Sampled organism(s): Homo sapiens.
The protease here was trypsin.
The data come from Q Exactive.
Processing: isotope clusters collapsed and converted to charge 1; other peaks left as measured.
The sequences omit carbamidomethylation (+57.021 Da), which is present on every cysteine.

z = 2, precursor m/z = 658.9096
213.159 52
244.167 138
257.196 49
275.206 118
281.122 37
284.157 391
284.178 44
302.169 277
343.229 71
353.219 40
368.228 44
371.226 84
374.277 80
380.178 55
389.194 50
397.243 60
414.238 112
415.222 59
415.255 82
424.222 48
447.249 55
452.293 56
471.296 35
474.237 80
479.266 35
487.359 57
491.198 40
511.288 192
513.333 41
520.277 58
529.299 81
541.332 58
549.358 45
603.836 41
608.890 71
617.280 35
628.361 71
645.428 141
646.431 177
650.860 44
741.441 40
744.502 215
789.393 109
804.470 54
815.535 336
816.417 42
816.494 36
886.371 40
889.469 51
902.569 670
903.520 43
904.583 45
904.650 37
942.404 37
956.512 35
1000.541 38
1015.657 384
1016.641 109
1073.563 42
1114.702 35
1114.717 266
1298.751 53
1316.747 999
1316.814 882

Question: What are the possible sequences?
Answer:
* TTVISAVGTIVKK	very strong

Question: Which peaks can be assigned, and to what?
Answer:
y2-H2O: 257.20
y2: 275.21
b3-H2O: 284.16
b3: 302.17
y3: 374.28
b4-H2O: 397.24
b4: 415.26
y4: 487.36
y11-NH3++: 549.36
y6: 645.43
y7: 744.50
y8: 815.54
y9: 902.57
y10: 1015.66
y11: 1114.72
precursor: 1316.81

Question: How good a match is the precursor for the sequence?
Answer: The theoretical value, m/z 658.9110, yields a relative error of -2.2 ppm.